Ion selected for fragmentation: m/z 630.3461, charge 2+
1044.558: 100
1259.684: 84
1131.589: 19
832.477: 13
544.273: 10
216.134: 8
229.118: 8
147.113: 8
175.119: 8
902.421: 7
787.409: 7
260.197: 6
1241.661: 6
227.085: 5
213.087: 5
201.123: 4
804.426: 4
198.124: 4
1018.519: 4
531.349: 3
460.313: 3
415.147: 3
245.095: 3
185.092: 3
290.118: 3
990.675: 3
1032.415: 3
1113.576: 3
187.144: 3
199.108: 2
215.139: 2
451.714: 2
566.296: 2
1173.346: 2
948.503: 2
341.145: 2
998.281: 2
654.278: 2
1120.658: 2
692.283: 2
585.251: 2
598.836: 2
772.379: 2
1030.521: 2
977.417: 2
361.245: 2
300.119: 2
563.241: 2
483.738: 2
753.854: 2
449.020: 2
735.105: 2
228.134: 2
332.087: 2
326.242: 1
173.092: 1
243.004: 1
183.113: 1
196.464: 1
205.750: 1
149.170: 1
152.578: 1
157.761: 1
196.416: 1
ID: KSPDSDVAVTLK 99%
PTMs: none | Theoretical neutral mass: 1258.6769 Da | Mass error: +0.6 ppm | Explained intensity: 71% | Bond coverage: 8 of 11 | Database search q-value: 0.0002 | Species: Mus musculus | Residues the ladder does not order: P3-D4, S5-V7
Peak annotations:
147.11,y1
183.11,internal VT-18
185.09,internal SP
187.14,internal TL-28
198.12,b2-18
199.11,b2-17
201.12,internal VT
213.09,internal PD
215.14,internal TL
216.13,b2
260.20,y2
300.12,internal SPD
361.25,y3
415.15,internal PDSD
460.31,y4
531.35,y5
566.30,y11^2
585.25,internal PDSDVA
832.48,y8
1044.56,y10
1113.58,b11
1131.59,y11
1259.68,precursor

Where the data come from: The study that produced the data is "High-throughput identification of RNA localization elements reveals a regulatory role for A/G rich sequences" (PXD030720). Species: Mus musculus. Experimental condition: material: RNA pull-down eluate from differentiated neuronal cell lysate; extract: desthiobiotinylated RNA affinity purification. Proteins were subjected to digestion with trypsin. Instrument = Q Exactive HF. Peaks come from MaxQuant's processed lists, in which most multiply charged fragments are given as 1+.